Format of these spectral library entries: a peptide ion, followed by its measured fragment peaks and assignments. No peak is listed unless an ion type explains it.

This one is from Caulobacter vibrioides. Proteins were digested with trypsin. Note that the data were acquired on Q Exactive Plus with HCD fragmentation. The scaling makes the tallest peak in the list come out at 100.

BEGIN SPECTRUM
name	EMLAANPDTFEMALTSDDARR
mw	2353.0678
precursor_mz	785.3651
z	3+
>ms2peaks
175.119 <25.6%> "y1", 185.128 <10.9%> "int(LA)", 186.088 <9.5%> "int(AN)", 233.095 <54.2%> "a2", 243.079 <10.3%> "b2-H2O", 249.123 <4.1%> "int(TF)", 261.090 <48.8%> "b2", 277.118 <3.6%> "int(FE)",
314.134 <4.4%> "int(PDT)", 332.127 <3.1%> "int(EMA)", 356.162 <44.6%> "b3-H2O", 374.174 <12.8%> "b3", 402.257 <17.1%> "y3", 427.200 <22.2%> "b4-H2O", 445.209 <3.3%> "b4", 517.285 <12.8%> "y4",
568.281 <7.3%> "y10++", 590.248 <3.3%> "int(PDTFE)", 706.335 <3.7%> "y12++", 706.840 <4.2%> "y12++ 13C", 756.859 <45.4%> "y13++", 803.365 <4.6%> "y7-NH3", 814.372 <10.6%> "y14++", 853.895 <8.9%> "y15-H2O++",
862.898 <100.0%> "y15++", 911.414 <15.7%> "y16-NH3++", 916.450 <3.7%> "y8-NH3", 919.920 <45.5%> "y16++", 955.439 <60.9%> "y17++", 990.957 <66.3%> "y18++", 1047.500 <28.7%> "y19++"
END SPECTRUM
ID confidence: 0.99

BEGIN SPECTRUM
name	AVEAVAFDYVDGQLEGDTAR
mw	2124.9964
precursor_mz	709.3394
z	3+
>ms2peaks
171.113 <76.7%> "b2", 175.119 <10.2%> "y1", 191.118 <7.2%> "int(AF-CO)", 201.086 <16.1%> "int(EA)", 219.111 <15.6%> "int(AF)", 235.143 <5.9%> "int(YV-CO)", 242.148 <6.0%> "int(QL)", 246.154 <6.2%> "y2",
251.102 <7.0%> "int(DY-CO)", 263.103 <5.0%> "int(FD)", 263.139 <6.9%> "int(YV)", 279.098 <18.3%> "int(DY)", 300.155 <37.5%> "b3", 301.113 <10.1%> "int(DGQ)", 334.141 <34.2%> "int(AFD)", 347.204 <40.5%> "y3",
353.181 <17.8%> "b4-H2O", 371.193 <59.6%> "b4", 378.169 <6.5%> "int(DYV)", 426.163 <7.9%> "int(FDY)", 433.207 <6.0%> "int(VAFD)", 470.260 <17.7%> "b5", 519.253 <74.5%> "y5", 630.284 <9.4%> "y6-H2O",
648.292 <100.0%> "y6", 761.378 <54.6%> "y7", 946.456 <36.0%> "y9", 1061.480 <62.1%> "y10", 1160.557 <8.3%> "y11", 1323.628 <7.0%> "y12"
END SPECTRUM
ID confidence: 0.99

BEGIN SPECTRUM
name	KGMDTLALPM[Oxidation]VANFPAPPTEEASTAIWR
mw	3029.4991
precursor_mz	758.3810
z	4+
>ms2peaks
245.095 <26.7%> "int(PM[Oxidation])", 262.119 <5.6%> "int(NF)", 278.150 <3.3%> "int(PPT-H2O)", 296.161 <6.0%> "int(PPT)", 344.166 <5.5%> "y2-NH3", 361.196 <10.9%> "y2", 415.200 <4.4%> "int(PM[Oxidation]VA)", 425.205 <11.3%> "int(PPTE)",
464.251 <4.3%> "b9++", 474.283 <11.1%> "y3", 529.243 <12.4%> "int(PM[Oxidation]VAN)", 537.768 <5.5%> "b10++", 545.321 <12.2%> "y4", 630.817 <6.4%> "y11++", 646.363 <12.5%> "y5", 670.336 <29.0%> "y12-H2O++",
676.312 <12.5%> "int(PM[Oxidation]VANF)", 679.341 <100.0%> "y12++", 717.361 <17.0%> "b7", 733.403 <30.7%> "y6", 753.383 <23.2%> "b14++", 804.433 <18.7%> "y7", 830.444 <62.0%> "b8", 933.475 <10.9%> "y8",
1062.515 <4.9%> "y9", 1074.530 <14.3%> "b10", 1260.623 <20.7%> "y11", 1357.676 <13.3%> "y12"
END SPECTRUM
ID confidence: 0.99

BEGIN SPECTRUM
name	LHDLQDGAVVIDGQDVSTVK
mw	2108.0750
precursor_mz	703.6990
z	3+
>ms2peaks
147.113 <5.4%> "y1", 171.149 <5.0%> "int(VV-CO)", 185.165 <17.3%> "int(VI-CO)", 199.144 <5.1%> "int(VV)", 201.124 <4.0%> "int(TV)", 213.159 <5.0%> "int(VI)", 229.119 <6.5%> "int(DL)", 246.180 <4.4%> "y2",
251.151 <4.9%> "b2", 301.113 <4.5%> "int(QDG)", 347.228 <6.9%> "y3", 416.138 <4.0%> "int(DGQD)", 425.708 <7.4%> "b8++", 434.260 <18.0%> "y4", 475.243 <5.1%> "b9++", 494.239 <4.4%> "int(HDLQ)",
533.331 <7.3%> "y5", 648.359 <5.8%> "y6", 779.365 <16.0%> "b7", 832.391 <4.6%> "b8-H2O", 833.432 <38.0%> "y8", 850.405 <85.0%> "b8", 921.481 <4.8%> "a9", 948.462 <65.2%> "y9",
949.470 <100.0%> "b9", 1048.526 <22.8%> "b10", 1061.545 <39.4%> "y10", 1160.615 <17.4%> "y11"
END SPECTRUM
ID confidence: 0.99

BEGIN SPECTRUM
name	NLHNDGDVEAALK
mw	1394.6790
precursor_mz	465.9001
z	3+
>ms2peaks
102.056 <34.9%> "immonium E", 110.072 <43.4%> "immonium H", 129.102 <100.0%> "y1-H2O", 130.086 <37.8%> "y1-NH3", 147.113 <69.2%> "y1", 200.139 <8.2%> "a2", 260.197 <38.3%> "y2", 272.124 <39.9%> "int(GDV)",
331.233 <31.3%> "y3", 365.193 <11.0%> "b3", 402.271 <49.0%> "y4", 513.305 <15.0%> "y5-H2O", 531.313 <77.4%> "y5", 630.381 <10.7%> "y6", 766.311 <64.8%> "b7"
END SPECTRUM
ID confidence: 0.99